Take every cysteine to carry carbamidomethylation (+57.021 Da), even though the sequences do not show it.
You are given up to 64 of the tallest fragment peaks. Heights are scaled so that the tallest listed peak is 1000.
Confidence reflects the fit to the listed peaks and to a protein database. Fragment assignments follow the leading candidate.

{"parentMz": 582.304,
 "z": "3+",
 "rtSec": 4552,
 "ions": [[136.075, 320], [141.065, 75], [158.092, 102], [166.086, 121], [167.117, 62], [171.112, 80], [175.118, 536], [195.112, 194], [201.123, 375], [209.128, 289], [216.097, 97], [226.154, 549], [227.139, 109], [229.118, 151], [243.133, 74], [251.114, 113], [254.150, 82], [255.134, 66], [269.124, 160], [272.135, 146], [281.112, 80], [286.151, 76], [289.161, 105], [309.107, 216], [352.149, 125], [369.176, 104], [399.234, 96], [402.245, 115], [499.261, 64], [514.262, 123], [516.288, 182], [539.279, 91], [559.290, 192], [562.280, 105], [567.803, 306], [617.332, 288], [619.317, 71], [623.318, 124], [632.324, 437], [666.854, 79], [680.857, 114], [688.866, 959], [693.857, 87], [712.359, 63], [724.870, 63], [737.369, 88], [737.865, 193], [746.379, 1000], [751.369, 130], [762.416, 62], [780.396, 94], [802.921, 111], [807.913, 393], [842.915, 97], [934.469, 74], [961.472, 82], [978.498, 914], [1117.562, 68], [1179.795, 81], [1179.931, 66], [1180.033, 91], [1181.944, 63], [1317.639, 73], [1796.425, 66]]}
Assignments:
* 175.118 = y1 +R
* 289.161 = y2 +N
* 402.245 = y3 +L
* 516.288 = y4 +N
* 617.332 = y5 +T
* 780.396 = y6 +Y
* 978.498 = y8 +PT
* 567.803 = y9^2+ +R
* 632.324 = y10^2+ +E
* 688.866 = y11^2+ +I
* 746.379 = y12^2+ +D
* 802.921 = y13^2+ +L
* 141.065 = b1 +(+26)-N
* 254.150 = b2 +L
* 369.176 = b3 +D
* 158.092 = y1-NH3
* 272.135 = y2-NH3
* 499.261 = y4-NH3
* 961.472 = y8-NH3
* 1117.562 = y9-NH3
* 559.290 = y9-NH3^2+
* 623.318 = y10-H2O^2+
* 737.369 = y12-H2O^2+
* 737.865 = y12-NH3^2+
* 352.149 = b3-NH3
* 226.154 = a2
* 201.123 = internal LD-CO
* 216.097 = internal TN
* 229.118 = internal LD
* 243.133 = internal IE
* 286.151 = internal ER
* 399.234 = internal IER
* 514.262 = internal DIER
* 136.075 = Y immonium
Assignment: (+26)-NLDIERPTYTNLNR, probability 0.90
PTMs: an acetaldehyde adduct on the N-terminus
Explained intensity: 71%
Bond coverage: 12 of 13
Measured neutral mass: 1743.890 Da

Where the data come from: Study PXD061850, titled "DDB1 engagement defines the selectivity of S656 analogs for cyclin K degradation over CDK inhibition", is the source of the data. Taxonomy: Homo sapiens. Sample conditions: strain: OCI-AML5; material: cells. Protein digestion was performed with trypsin. These are HCD spectra acquired on Q Exactive HF.